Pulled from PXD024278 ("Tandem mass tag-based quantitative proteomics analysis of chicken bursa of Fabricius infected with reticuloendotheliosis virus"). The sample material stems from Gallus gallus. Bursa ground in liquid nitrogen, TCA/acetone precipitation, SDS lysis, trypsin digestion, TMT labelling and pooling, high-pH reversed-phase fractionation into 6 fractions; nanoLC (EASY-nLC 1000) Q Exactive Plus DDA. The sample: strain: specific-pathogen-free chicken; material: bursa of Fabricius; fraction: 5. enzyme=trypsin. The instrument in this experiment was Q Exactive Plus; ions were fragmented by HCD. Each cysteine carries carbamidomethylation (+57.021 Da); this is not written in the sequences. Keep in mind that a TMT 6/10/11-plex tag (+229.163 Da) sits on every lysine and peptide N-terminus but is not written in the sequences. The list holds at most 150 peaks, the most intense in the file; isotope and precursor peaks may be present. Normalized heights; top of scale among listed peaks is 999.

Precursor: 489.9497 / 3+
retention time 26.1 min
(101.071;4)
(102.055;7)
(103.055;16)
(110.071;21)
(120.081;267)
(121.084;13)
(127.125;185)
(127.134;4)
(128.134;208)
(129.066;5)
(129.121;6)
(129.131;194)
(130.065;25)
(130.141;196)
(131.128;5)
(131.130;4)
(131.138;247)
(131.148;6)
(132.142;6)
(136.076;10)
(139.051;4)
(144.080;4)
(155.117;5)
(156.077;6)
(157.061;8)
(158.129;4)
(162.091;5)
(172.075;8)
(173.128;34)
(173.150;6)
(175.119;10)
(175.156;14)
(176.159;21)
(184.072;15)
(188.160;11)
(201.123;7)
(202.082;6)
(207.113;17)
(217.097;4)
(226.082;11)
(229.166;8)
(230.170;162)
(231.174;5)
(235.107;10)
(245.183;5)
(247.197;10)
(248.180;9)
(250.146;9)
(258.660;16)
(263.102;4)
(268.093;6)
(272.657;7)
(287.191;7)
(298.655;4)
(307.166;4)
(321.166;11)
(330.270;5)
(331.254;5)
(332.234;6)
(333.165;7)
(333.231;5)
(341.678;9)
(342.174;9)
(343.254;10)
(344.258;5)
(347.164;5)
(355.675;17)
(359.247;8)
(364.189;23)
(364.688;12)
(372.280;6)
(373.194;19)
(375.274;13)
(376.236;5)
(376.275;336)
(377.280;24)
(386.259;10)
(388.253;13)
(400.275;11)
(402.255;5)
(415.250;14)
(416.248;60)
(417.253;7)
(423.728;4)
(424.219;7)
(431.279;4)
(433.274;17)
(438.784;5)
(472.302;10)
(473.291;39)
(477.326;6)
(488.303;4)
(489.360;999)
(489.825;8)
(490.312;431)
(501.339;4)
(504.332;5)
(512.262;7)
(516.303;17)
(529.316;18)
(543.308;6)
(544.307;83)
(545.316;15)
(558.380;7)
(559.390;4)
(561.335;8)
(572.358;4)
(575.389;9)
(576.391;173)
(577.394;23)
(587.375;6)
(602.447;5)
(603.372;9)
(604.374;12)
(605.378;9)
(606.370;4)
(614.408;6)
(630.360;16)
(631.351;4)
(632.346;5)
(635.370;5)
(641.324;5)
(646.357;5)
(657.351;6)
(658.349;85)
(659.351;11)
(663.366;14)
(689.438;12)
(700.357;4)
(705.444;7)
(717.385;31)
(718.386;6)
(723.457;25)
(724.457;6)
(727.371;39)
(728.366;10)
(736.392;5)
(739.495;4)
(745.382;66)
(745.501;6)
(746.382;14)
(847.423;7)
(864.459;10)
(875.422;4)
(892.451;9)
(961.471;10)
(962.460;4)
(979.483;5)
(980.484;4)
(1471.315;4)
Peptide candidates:
1. WQNSFSIK: very strong
Formula: C63[13C]8H108N14[15N]2O17 | Theoretical neutral mass: 1466.8287 Da | Precursor error: -1.0 ppm | Bond coverage: 7 of 7 | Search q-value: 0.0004 | Species: Gallus gallus | Observed mass: 1466.827 Da | Stretches of unproven order: none
Assignments:
101.071,immonium Q
120.081,immonium F
121.084,immonium F M+1
127.125,reporter
127.134,reporter
128.134,reporter
129.131,reporter
130.141,reporter
131.138,reporter
131.148,reporter
132.142,reporter M+1
173.128,internal SI-28
184.072,internal NS-18
201.123,internal SI
202.082,internal NS
207.113,internal SF-28
217.097,internal SF-18
230.170,cleaved tag
231.174,cleaved tag M+1
235.107,internal SF
245.183,y2(2+)
359.247,y1-17
376.275,y1
377.280,y1 M+1
388.253,a1
416.248,b1
417.253,b1 M+1
544.307,b2
558.380,y3-18
576.391,y3
577.394,y3 M+1
630.360,a3
641.324,b3-17
658.349,b3
659.351,b3 M+1
705.444,y4-18
717.385,a4
718.386,a4 M+1
723.457,y4
724.457,y4 M+1
727.371,b4-18
745.382,b4
746.382,b4 M+1
864.459,a5
875.422,b5-17
892.451,b5
961.471,b6-18
962.460,b6-17
979.483,b6
980.484,b6 M+1